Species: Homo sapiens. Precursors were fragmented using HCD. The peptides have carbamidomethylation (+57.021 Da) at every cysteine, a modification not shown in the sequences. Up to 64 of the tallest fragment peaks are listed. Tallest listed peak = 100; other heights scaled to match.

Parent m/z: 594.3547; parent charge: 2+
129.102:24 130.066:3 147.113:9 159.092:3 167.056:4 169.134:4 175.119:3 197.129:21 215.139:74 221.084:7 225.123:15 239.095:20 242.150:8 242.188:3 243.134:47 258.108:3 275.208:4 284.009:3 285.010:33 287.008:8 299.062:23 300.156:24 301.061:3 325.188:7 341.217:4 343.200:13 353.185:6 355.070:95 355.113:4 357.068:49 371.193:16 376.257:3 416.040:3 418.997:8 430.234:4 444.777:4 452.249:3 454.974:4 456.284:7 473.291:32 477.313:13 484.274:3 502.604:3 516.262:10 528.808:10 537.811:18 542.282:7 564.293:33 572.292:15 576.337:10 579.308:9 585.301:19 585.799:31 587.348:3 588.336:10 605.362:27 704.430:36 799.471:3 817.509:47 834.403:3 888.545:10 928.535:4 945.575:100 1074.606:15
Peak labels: 147.113 = y1 | 275.208 = y2 | 376.257 = y3 | 605.362 = y5 | 704.430 = y6 | 817.509 = y7 | 888.545 = y8 | 444.777 = y8²⁺ | 945.575 = y9 | 473.291 = y9²⁺ | 1074.606 = y10 | 537.811 = y10²⁺ | 243.134 = b2 | 300.156 = b3 | 371.193 = b4 | 484.274 = b5 | 129.102 = y1-H2O | 587.348 = y5-H2O | 588.336 = y5-NH3 | 928.535 = y9-NH3 | 528.808 = y10-H2O²⁺ | 225.123 = b2-H2O | 353.185 = b4-H2O | 215.139 = a2 | 343.200 = a4 | 456.284 = a5 | 242.150 = GAL internal | 258.108 = EGA internal | 341.217 = LVQ internal
Candidate sequences: {"LEGALVQTTKK": "confident"}
Mods: none | Calculated monoisotopic mass: 1186.6921 Da | Intensity explained: 55% | Bond coverage: 9 of 10 | Protein match: Baculoviral IAP repeat-containing protein 8 (BIRC8, Q96P09) | Protein positions: 87-97 | Taxon: Homo sapiens | Neutral mass: 1186.695 Da